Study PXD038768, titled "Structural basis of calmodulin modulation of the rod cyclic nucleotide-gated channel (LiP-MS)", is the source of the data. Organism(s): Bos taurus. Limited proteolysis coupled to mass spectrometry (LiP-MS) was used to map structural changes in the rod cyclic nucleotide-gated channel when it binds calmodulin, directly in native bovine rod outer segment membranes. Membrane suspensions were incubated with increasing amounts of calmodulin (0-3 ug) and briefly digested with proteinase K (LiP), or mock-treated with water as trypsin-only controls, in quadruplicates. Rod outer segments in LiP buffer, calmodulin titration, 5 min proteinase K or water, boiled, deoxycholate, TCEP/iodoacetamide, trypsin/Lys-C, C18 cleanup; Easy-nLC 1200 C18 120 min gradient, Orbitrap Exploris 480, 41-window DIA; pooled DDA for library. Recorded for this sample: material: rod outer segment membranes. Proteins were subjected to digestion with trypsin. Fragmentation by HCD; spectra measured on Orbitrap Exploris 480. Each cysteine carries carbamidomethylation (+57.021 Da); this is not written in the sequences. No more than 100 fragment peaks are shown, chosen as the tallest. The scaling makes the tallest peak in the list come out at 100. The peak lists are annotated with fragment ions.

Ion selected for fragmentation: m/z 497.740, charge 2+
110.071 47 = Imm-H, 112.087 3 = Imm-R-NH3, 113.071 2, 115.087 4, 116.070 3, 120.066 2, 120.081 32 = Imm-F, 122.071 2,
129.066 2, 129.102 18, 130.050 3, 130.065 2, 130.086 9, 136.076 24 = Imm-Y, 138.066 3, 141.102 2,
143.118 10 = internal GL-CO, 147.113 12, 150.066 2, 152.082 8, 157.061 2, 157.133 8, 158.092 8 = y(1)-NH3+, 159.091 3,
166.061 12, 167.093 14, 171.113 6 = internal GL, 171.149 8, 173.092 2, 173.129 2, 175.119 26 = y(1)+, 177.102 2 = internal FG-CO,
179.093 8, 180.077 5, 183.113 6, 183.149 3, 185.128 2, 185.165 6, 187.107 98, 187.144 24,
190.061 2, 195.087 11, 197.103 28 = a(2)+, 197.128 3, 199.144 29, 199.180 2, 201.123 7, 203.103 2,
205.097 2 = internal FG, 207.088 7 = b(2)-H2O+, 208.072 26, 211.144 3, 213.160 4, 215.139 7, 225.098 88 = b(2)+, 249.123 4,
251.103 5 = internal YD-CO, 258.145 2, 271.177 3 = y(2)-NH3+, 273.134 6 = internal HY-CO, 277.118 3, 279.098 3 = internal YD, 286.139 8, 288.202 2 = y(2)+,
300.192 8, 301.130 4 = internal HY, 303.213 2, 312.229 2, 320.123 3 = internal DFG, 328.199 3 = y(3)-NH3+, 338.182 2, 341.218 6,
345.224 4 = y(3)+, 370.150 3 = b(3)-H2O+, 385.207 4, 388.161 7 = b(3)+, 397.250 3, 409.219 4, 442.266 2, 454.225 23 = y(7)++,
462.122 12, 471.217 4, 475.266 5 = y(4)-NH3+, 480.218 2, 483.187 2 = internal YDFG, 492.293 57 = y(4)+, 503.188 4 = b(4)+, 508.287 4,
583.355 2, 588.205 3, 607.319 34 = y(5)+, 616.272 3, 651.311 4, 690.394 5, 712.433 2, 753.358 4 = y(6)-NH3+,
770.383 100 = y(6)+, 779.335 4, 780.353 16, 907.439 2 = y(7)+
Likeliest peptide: SHYDFGLR [very high, 99%]
Modifications: none
Formula: C45H63N13O13
Backbone bonds with an ion: 7 of 7
Protein match: Cytoplasmic dynein 1 heavy chain 1 (DYNC1H1, E1BDX8)
Position in protein: 2109-2116
Neutral mass: 993.465 Da
Peptide ends: one end was not made by the enzyme
Residues the ladder does not order: none